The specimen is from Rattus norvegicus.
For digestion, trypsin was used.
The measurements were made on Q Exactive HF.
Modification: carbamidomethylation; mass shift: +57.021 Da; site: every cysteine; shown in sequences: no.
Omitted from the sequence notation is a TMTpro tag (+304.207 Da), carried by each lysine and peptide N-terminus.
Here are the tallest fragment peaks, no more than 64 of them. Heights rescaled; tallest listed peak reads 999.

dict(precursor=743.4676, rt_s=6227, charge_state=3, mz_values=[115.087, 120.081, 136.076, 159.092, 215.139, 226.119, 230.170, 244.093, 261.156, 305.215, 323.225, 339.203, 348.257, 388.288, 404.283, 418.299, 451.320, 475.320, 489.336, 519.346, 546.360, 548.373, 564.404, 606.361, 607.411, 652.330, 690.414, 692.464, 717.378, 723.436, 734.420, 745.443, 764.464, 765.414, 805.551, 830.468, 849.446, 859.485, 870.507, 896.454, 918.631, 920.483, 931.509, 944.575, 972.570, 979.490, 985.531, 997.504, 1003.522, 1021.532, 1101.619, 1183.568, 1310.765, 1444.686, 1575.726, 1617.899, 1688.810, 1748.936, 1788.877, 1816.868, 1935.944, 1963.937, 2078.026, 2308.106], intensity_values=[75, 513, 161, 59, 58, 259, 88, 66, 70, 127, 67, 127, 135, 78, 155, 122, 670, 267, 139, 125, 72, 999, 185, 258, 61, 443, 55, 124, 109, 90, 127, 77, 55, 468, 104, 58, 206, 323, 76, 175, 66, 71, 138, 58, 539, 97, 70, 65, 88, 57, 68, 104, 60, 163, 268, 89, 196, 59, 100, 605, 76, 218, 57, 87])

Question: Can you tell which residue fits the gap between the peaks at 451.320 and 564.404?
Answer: Gap: 113.084 | Match: leucine or isoleucine (L/I) | Residue mass: 113.084

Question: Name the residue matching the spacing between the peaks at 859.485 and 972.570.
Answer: The gap comes to 113.085. The residue that fits is leucine or isoleucine (L/I), residue mass 113.084.

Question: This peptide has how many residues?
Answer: Residue count: 14.

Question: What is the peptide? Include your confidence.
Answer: ITPENLPQILLQLK
Probability correct: 99%

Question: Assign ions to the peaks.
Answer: 451.320 y1, 564.404 y2, 692.464 y3, 805.551 y4, 918.631 y5, 418.299 b1, 519.346 b2, 745.443 b4, 859.485 b5, 972.570 b6, 1310.765 b9, 944.575 a6, 339.203 int LPQ, 305.215 intact tag

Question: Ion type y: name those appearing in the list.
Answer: y1, y2, y3, y4 and y5.

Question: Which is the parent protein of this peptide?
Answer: Matrin-3 (Matr3, P43244), residues 133 to 146 (not unique: other genes encoding it, 1).

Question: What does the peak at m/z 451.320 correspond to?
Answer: For m/z 451.320, the assignment is y1: the last residue (K), charge 1+.